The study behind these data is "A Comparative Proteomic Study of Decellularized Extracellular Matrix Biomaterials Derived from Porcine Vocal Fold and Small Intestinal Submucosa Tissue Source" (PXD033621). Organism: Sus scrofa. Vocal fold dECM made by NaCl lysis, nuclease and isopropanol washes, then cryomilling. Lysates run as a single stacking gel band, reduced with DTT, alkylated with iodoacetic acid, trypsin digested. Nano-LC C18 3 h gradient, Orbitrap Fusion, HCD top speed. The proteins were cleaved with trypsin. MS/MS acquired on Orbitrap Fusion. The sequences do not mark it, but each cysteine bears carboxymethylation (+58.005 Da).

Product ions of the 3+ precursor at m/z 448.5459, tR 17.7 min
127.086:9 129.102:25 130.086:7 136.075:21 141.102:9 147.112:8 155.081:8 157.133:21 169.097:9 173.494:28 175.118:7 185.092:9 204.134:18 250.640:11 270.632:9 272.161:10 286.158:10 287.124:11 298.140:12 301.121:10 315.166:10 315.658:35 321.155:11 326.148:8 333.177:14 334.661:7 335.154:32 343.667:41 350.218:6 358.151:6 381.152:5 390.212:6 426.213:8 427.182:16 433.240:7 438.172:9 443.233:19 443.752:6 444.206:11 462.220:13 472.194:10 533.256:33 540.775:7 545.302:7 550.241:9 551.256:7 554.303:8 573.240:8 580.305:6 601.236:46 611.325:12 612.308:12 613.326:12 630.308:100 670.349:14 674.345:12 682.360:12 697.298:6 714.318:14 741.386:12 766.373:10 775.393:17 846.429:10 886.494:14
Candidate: YGHNELPAEEGK [confident]
Chemical formula: C58H86N16O21; Monoisotopic mass: 1342.6153 Da; Mass error: +0.4 ppm; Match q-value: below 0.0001; Observed mass: 1342.616 Da
What each peak is:
* 147.112 = y1
* 204.134 = y2
* 333.177 = y3
* 462.220 = y4
* 533.256 = y5
* 630.308 = y6
* 315.658 = y6^2
* 358.151 = b3
* 472.194 = b4
* 601.236 = b5
* 301.121 = b5^2
* 714.318 = b6
* 129.102 = y1-H2O
* 130.086 = y1-NH3
* 315.166 = y3-H2O
* 444.206 = y4-H2O
* 697.298 = b6-NH3
* 573.240 = a5
* 141.102 = internal PA-CO
* 169.097 = internal PA
* 298.140 = internal PAE
* 381.152 = internal HNE
* 427.182 = internal PAEE
* 438.172 = internal GHNE
* 136.075 = immonium Y
Probably mixed in: HKPHATEEQLR (3+, m/z 449.24): y1 175.118, y4 545.302, y5 674.345, y6 775.393, y7 846.429